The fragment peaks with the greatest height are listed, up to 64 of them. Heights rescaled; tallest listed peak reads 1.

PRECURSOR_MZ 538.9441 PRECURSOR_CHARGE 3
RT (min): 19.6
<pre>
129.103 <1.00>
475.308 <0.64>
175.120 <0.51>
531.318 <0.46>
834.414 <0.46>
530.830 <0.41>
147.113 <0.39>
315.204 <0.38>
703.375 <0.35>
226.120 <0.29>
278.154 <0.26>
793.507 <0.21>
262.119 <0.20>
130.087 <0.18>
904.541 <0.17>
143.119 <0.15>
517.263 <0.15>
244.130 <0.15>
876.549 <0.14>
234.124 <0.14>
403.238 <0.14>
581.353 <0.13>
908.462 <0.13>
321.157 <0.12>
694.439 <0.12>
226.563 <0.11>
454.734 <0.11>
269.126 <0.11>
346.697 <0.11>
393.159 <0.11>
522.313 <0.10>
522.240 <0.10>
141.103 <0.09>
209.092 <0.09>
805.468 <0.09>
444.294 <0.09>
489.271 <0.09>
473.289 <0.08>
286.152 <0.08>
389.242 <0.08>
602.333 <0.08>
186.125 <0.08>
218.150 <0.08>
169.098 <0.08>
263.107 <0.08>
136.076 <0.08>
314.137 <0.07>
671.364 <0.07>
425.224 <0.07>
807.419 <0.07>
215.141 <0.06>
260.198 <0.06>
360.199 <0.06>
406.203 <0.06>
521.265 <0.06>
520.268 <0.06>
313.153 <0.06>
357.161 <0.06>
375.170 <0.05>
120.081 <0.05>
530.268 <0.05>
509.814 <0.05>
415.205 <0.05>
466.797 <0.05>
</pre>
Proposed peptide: GKGHHPQSPW(+31.99)GVPAK
Conf.: unlikely
Close rivals: none found
Precursor neutral mass: 1613.810 Da
Peak identities: 147.113 -> y1 | 218.150 -> y2 | 315.204 -> y3 | 186.125 -> b2 | 517.263 -> b5 | 415.205 -> b8++ | 129.103 -> y1-H2O | 130.087 -> y1-NH3 | 169.098 -> b2-NH3 | 226.120 -> b3-NH3 | 406.203 -> b8-H2O++ | 908.462 -> b9-H2O | 454.734 -> b9-H2O++ | 489.271 -> a5

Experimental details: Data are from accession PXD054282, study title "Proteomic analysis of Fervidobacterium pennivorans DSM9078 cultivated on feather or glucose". The specimen is from Fervidobacterium pennivorans DSM 9078. Conditions of this sample: strain: DSM 9078; genome: CP003260. The proteins had been digested by trypsin. These spectra were measured on Orbitrap Exploris 480.